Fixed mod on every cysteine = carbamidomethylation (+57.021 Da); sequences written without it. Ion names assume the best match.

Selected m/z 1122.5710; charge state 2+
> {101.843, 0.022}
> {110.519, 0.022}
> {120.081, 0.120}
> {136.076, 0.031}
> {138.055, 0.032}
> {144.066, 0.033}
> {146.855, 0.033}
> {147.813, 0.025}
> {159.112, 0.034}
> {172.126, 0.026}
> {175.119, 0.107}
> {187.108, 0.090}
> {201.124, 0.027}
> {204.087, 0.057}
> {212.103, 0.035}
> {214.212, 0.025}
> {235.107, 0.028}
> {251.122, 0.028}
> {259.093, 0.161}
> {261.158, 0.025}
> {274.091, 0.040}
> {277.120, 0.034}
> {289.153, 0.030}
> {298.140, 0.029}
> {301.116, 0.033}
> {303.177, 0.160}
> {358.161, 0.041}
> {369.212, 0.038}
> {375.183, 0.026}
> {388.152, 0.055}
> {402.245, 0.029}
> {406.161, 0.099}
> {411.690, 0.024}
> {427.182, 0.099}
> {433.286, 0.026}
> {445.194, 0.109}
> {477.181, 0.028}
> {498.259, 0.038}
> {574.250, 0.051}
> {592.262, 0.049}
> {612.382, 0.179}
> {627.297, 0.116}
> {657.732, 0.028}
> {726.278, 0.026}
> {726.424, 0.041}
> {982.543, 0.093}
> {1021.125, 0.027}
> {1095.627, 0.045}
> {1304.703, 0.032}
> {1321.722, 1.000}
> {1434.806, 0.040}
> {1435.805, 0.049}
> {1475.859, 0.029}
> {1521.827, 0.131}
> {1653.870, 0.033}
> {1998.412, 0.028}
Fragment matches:
- y11, 1321.722
- y5, 612.382
- int. EE, 259.093
- y2, 303.177
- y13, 1521.827
- imm F, 120.081
- b4, 445.194
- y1, 175.119
- int. EEF, 406.161
- b4-H2O, 427.182
- y8, 982.543
- b2, 187.108
- int. EEF-H2O, 388.152
- b5-H2O, 574.250
- y12 13C, 1435.805
- b5, 592.262
- y9, 1095.627
- y6, 726.424
- int. VEE, 358.161
- y12, 1434.806
- int. NP, 212.103
- int. EF, 277.120
- a2, 159.112
- y11-NH3, 1304.703
- y3, 402.245
- b3-H2O, 298.140
- int. SL, 201.124
Assignment: SVEEFMSLPELQQNPLVQR (0.99)
Chemical formula: C98H158N26O32S; Theoretical neutral mass: 2243.1256 Da; Error: +0.8 ppm; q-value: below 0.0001; Taxon: Homo sapiens; Termini: one end was not made by the enzyme; Stretches of unproven order: S1-V2, P9-E10, P15-L16

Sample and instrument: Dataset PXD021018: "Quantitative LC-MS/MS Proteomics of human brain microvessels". The sample under study is from Homo sapiens. Label-free quantitative proteomics of microvessels isolated from human brain samples to measure drug-metabolizing enzymes, transporters and other proteins for use in physiologically based pharmacokinetic models. The samples are individual donor brains. Conditions of this sample: material: brain microvessels; extract: tryptic peptides (FASP). The protein sample was treated with trypsin for digestion. Data were collected with HCD fragmentation on Q Exactive HF.